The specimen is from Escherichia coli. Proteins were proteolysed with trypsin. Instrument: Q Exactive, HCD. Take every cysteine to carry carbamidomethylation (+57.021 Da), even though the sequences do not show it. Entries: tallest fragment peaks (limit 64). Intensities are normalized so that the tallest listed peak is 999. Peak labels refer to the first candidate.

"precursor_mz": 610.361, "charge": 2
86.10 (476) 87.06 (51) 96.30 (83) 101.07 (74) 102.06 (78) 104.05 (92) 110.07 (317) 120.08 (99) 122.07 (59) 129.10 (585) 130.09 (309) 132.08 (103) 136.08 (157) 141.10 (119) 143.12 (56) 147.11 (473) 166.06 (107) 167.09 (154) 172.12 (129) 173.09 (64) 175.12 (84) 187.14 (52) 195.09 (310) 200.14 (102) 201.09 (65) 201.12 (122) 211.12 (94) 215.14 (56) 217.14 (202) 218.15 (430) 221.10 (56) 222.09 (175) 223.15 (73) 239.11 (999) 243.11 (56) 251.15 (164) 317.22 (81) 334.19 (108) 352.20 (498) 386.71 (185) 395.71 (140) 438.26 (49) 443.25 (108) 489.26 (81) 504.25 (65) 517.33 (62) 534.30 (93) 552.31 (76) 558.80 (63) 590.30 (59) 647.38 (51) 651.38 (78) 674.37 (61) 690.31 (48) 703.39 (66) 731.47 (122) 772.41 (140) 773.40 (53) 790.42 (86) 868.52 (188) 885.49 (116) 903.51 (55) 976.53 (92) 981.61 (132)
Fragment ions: y1 +K (147.11), y2 +A (218.15), y3 +V (317.22), y5 +SL (517.33), y7 +TL (731.47), y8 +H (868.52), y9 +L (981.61), b2 +TH (239.11), b3 +L (352.20), b4 +H (489.26), b5 +T (590.30), b6 +L (703.39), b7 +S (790.42), b7^2+ (395.71), y1-H2O (129.10), y1-NH3 (130.09), y2-H2O (200.14), y2-NH3 (201.12), b2-H2O (221.10), b3-H2O (334.19), b7-H2O (772.41), b7-H2O^2+ (386.71), b8-H2O (885.49), b8-H2O^2+ (443.25), a2 (211.12), internal-TL-CO (187.14), internal-TL (215.14), internal-HL-CO (223.15), internal-HL (251.15), imm. L/I (86.10), imm. H (110.07)
Interpretation: THLHTLSLVAK
Estimated confidence: secure
PTMs: none
Share of listed intensity explained: 68%
Cleavages seen: 9 of 10
Protein match: Nitrogen regulatory protein (ptsN, P69829)
Taxon: Escherichia coli